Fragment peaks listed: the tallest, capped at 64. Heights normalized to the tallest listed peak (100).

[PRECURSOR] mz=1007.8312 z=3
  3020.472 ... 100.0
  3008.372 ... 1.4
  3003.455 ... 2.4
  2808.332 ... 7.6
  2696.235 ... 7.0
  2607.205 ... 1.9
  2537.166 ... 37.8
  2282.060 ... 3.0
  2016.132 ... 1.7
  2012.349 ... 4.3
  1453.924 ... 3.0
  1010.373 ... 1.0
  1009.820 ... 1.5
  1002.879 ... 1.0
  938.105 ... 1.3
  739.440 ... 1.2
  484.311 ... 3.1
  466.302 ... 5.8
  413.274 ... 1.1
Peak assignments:
2696.24 → y24
413.27 → b4
484.31 → b5
739.44 → b8
466.30 → b5-H2O
Peptide: VIISAPSADAPMFVM(+15.99)GVNHEK(+72.02)YDNSLK (confidence 15%) or VIISAPSADAPM(+15.99)FVMGVNHEK(+72.02)YDNSLK (confidence 15%) or another sequence or form (confidence 70%)
Too few site-determining ions to place the modification firmly.
Precursor neutral mass: 3020.472 Da

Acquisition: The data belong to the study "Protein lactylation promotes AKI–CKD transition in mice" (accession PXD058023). The origin of the sample is Mus musculus. Conditions of this sample: material: kidney. Digestion: trypsin. Acquisition instrument: timsTOF Pro. Where isotope peaks gave a fragment's charge, it was converted to its singly charged m/z.